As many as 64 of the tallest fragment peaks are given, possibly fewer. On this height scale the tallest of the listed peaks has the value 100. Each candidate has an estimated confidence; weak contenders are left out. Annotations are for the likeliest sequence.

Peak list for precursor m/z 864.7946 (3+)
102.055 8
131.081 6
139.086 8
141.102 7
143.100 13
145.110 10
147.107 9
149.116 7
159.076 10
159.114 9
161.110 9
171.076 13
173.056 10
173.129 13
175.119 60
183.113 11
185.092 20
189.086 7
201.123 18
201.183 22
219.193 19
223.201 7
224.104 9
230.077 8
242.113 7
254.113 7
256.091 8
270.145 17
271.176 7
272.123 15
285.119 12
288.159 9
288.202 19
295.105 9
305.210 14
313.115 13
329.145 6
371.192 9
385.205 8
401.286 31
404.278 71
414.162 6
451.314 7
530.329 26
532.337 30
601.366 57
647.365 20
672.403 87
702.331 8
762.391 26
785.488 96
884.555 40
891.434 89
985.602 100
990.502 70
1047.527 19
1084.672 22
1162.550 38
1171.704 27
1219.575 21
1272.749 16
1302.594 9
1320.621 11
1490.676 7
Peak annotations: [(175.119, "y1 +R"), (288.202, "y2 +L"), (401.286, "y3 +L"), (530.329, "y4 +E"), (601.366, "y5 +A"), (672.403, "y6 +A"), (785.488, "y7 +L"), (884.555, "y8 +V"), (985.602, "y9 +T"), (1084.672, "y10 +V"), (1171.704, "y11 +S"), (1272.749, "y12 +T"), (404.278, "b1 +[+304.2054]-V"), (532.337, "b2 +Q"), (647.365, "b3 +D"), (762.391, "b4 +D"), (891.434, "b5 +E"), (990.502, "b6 +V"), (1047.527, "b7 +G"), (1162.550, "b8 +D"), (1219.575, "b9 +G"), (1320.621, "b10 +T"), (271.176, "y2-17"), (1490.676, "b12-18"), (131.081, "internal-GT-28"), (159.076, "internal-GT"), (171.076, "internal-TS-18"), (173.056, "internal-GD"), (173.129, "internal-VT-28"), (183.113, "internal-VT-18"), (189.086, "internal-TS"), (201.123, "internal-VT"), (230.077, "internal-GDG"), (272.123, "internal-VGD"), (329.145, "internal-VGDG"), (385.205, "internal-LAAE"), (102.055, "immonium E"), (305.210, "whole tag")]
Peptide call: [+304.2054]-VQDDEVGDGTTSVTVLAAELLR
Confidence in the match: 0.99
Chemical formula: C103[13C]7H186N29[15N]O41
Calculated monoisotopic mass: 2591.3597 Da
Error: +0.9 ppm
Explained intensity: 81%
Bonds covered: 21 of 21

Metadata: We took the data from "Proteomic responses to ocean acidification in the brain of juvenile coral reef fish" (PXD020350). Biological source: Acanthochromis polyacanthus. Sample conditions: material: whole brain; time: juvenile, 5 weeks old; extract: protein, tryptic peptides, SCX fractionated; mixed channels: control and elevated CO2 (short-term, long-term, inter-generational) for sensitive and tolerant parental phenotypes. The protease used was trypsin. Instrument: Q Exactive HF.